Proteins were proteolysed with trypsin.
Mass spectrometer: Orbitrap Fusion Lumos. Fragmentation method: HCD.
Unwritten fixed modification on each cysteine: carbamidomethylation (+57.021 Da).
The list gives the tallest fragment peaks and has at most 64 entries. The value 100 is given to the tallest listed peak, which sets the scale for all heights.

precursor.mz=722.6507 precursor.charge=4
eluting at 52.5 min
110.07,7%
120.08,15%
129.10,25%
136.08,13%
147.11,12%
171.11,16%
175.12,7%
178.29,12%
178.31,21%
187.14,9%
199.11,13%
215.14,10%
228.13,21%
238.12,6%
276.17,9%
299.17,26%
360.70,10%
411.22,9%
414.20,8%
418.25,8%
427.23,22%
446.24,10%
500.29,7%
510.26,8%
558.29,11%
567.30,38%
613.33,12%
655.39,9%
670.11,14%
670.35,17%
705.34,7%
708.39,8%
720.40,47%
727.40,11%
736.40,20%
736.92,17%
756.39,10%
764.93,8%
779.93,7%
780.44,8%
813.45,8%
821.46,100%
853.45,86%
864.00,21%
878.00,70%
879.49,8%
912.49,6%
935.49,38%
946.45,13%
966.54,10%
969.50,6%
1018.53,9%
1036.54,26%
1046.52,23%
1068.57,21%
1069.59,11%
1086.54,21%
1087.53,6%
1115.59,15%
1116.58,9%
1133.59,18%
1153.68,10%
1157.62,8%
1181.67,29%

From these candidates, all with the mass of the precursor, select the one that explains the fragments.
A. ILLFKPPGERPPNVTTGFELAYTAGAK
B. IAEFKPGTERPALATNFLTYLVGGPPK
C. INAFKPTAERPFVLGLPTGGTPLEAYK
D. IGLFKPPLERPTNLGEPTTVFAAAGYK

C. Matched b and y fragment ions: 2 for A, 3 for B, 17 for C and 3 for D.

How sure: 99%
Interpreted peaks: 147.11 is y1, 510.26 is y4, 720.40 is y6, 360.70 is y6++, 411.22 is y7++, 935.49 is y9, 1036.54 is y10, 1133.59 is y11, 567.30 is y11++, 1157.62 is y22++, 228.13 is b2, 299.17 is b3, 446.24 is b4, 613.33 is b11++, 736.40 is b13++, 821.46 is b15++, 878.00 is b16++, 129.10 is y1-H2O, 1018.53 is y10-H2O, 1115.59 is y11-H2O, 1116.58 is y11-NH3, 558.29 is y11-H2O++, 727.40 is b13-H2O++, 418.25 is a4, 171.11 is int(LG), 199.11 is int(PT), 276.17 is int(FK), 414.20 is int(PTGGT), 120.08 is imm(F), 136.08 is imm(Y)